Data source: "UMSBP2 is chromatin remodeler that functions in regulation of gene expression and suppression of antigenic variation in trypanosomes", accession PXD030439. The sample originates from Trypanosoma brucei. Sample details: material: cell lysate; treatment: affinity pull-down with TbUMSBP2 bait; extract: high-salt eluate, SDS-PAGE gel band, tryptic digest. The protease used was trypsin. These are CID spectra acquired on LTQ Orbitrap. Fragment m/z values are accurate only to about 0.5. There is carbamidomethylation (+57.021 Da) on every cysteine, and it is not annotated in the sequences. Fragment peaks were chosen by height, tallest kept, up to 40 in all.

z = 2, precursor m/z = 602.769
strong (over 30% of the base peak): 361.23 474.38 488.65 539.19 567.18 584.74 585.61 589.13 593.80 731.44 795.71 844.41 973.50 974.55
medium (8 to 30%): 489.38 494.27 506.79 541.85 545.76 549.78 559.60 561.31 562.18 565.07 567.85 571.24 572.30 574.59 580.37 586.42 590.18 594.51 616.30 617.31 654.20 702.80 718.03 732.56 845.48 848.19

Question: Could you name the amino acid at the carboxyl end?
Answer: That is arginine (R).

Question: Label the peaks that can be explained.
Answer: y5 616.30, y6 731.44, y7 844.41, y8 973.50, y9 2+ 567.18, b3 361.23, b4 474.38, b5 589.13, b5-H2O 571.24, p-H2O 2+ 593.80, b5 iso1 590.18, y6 iso1 732.56, y7 iso1 845.48, y8 iso1 974.55

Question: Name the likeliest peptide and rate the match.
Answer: ACELDPTNER
Match confidence: secure, 99%

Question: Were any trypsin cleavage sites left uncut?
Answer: Count: 0.